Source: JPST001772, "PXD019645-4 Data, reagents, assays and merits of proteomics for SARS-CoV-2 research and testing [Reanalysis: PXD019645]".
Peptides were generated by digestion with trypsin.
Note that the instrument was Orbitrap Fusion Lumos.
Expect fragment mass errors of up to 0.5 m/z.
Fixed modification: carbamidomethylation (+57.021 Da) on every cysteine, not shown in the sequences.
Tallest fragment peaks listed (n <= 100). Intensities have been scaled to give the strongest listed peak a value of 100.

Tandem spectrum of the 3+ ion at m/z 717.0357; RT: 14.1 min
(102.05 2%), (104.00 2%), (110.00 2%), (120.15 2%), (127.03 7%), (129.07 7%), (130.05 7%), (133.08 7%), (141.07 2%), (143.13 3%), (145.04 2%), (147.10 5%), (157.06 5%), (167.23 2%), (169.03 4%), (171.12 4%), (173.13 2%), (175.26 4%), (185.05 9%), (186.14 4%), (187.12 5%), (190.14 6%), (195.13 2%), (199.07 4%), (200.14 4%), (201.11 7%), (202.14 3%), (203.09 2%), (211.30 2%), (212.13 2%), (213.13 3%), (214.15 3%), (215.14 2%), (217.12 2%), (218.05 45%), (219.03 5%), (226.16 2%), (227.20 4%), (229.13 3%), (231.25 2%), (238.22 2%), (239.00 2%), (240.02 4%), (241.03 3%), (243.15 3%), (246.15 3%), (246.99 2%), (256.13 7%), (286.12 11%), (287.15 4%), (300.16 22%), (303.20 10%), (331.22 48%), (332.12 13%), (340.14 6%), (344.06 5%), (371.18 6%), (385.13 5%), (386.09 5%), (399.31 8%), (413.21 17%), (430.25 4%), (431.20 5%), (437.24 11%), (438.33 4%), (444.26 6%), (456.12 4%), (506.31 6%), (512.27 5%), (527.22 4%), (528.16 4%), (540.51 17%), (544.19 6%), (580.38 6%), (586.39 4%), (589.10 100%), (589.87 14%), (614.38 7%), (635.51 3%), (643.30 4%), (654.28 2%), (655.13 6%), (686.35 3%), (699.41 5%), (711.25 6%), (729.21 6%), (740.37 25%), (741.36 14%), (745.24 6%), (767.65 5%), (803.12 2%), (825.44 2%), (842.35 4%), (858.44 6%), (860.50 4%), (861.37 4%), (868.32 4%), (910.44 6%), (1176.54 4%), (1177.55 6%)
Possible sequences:
1) CGLVDALLMPPNKPYSFAR | 99%
PTMs: only the fixed ones | Chemical formula: C97H153N25O26S2 | Monoisotopic mass: 2148.0860 Da | Error: -0.3 ppm | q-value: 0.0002 | Residues whose order the peaks leave open: C1-G2, D5-L8, P11-K13, Y15-F17
Annotation: {"175.26": "y1", "246.15": "y2", "643.30": "y5", "740.37": "y6", "540.51": "y9 2+", "1176.54": "y10", "589.10": "y10 2+", "218.05": "b2", "331.22": "b3", "430.25": "b4", "842.35": "b8", "133.08": "a1", "190.14": "a2", "303.20": "a3", "104.00": "imm. M", "120.15": "imm. F", "741.36": "y6 isotope"}